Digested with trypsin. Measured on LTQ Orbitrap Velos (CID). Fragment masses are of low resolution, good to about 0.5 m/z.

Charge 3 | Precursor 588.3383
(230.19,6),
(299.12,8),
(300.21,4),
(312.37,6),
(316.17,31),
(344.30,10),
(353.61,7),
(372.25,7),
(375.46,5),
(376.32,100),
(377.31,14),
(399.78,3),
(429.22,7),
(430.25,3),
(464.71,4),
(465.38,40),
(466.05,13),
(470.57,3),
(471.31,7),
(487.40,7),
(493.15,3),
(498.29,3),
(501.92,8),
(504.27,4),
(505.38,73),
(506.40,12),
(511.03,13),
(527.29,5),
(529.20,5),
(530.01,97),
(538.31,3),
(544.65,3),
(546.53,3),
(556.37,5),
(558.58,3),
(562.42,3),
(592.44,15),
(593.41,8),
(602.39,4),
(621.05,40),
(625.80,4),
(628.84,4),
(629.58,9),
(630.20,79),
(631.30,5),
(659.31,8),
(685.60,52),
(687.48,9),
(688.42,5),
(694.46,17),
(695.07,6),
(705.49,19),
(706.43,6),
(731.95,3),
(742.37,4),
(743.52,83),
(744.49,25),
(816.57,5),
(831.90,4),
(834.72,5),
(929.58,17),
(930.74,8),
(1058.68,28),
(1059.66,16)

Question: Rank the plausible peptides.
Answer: [TMT6plex]-EGTLIWELSEK[TMT6plex]
Match confidence: 99%

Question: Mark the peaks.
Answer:
mz,ion
376.32,y1
530.01,b7 2+
743.52,b5
630.20,b9 2+
505.38,y2
685.60,b10-H2O 2+
621.05,b9-H2O 2+
465.38,b6 2+
1058.68,b7
744.49,b5 isotope
705.49,y4
929.58,b6
1059.66,b7 isotope
592.44,y3
377.31,y1 isotope
511.03,y6 2+
506.40,y2 isotope
687.48,y4-H2O
593.41,y3 isotope
930.74,b6 isotope
487.40,y2-H2O
372.25,b5 2+
706.43,y4 isotope
602.39,a4

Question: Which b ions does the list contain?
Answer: b5, b6, b7 and b9.

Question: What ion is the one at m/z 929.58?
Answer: The m/z 929.58 peak is b6, meaning the first 6 residues (EGTLIW), charge 1+.

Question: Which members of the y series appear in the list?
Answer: y1, y2, y3, y4 and y6.

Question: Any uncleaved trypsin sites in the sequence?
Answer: No.